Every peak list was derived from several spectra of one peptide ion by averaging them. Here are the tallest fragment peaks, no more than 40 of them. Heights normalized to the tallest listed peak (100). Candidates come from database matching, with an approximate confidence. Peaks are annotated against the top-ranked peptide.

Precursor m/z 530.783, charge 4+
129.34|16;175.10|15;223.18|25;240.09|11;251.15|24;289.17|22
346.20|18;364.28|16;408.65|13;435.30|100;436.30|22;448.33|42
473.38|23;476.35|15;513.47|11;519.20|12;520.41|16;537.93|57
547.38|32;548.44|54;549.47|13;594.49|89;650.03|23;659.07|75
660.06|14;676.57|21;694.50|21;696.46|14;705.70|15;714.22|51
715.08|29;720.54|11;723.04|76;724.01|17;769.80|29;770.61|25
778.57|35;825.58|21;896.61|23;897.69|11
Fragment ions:
175.10,y1
289.17,y2
473.38,y7²⁺
537.93,y8²⁺
594.49,y9²⁺
659.07,y10²⁺
723.04,y11²⁺
251.15,b2
364.28,b3
435.30,b4
548.44,b5
676.57,b6
346.20,b3-H2O
223.18,a2
520.41,a5
436.30,b4 iso1
549.47,b5 iso1
Possible sequences:
  HILALQQEIEELERENR	99%
PTMs: none; Elemental formula: C90H150N28O31; Explained intensity: 58%; Cleavages seen: 11 of 16; Residues whose order the peaks leave open: H1-I2, E11-E15

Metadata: Species: Zea mays. Frag. method: HCD. Low-resolution MS/MS; allow 0.5 m/z on fragment masses.